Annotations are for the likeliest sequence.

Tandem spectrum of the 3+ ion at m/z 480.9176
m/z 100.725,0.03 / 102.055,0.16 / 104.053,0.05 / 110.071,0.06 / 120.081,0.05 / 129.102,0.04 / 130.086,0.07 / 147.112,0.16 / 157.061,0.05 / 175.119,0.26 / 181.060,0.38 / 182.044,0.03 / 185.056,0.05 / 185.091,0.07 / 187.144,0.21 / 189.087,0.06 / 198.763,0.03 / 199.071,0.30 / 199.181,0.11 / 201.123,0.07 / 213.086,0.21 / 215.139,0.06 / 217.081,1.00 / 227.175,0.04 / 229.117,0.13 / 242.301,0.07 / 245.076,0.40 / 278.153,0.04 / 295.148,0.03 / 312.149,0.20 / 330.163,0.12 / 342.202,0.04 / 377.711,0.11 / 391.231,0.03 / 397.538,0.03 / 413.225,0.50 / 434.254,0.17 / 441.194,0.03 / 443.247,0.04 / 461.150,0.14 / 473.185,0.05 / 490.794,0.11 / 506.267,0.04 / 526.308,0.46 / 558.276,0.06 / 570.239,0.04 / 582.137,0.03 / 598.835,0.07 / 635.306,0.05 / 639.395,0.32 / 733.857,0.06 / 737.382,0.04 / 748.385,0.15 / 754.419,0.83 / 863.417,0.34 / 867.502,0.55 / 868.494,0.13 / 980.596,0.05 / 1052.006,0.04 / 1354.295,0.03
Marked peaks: 175.119 y1+ +R; 413.225 y3+ +TH; 526.308 y4+ +I; 639.395 y5+ +I; 754.419 y6+ +D; 377.711 y6++; 867.502 y7+ +I; 434.254 y7++; 980.596 y8+ +I; 490.794 y8++; 598.835 y10++ +DT; 245.076 b2+ +DE; 461.150 b4+ +DT; 295.148 y2-NH3+; 217.081 a2+; 187.144 TI-CO internal; 199.181 II-CO internal; 201.123 ID-CO internal; 215.139 TI internal; 227.175 II internal; 229.117 ID internal; 330.163 DTI internal; 342.202 IID internal; 443.247 DTII internal; 102.055 E immonium; 110.071 H immonium
Possible sequences:
#1 DEDTIIDIITHR	0.99
Mods: none; Molecular formula: C61H101N17O23; Calculated mass: 1439.7256 Da; Precursor mass error: +3.7 ppm; Protein's organism: Homo sapiens; Neutral mass: 1439.731 Da

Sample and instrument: The biological source of the sample is Homo sapiens. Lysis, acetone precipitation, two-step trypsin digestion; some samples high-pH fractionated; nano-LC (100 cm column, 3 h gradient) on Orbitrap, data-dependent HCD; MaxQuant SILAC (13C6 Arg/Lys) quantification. Recorded for this sample: strain: HCA2-hTert; material: primary fibroblasts; genotype: wild type; treatment: heavy SILAC labeling (13C6 Arg, 13C6 Lys); time: 4 days of labeling; medium: SILAC MEM with 15% dialyzed FBS; setting: confluent quiescent culture; fraction: 3. The fragments were produced by HCD.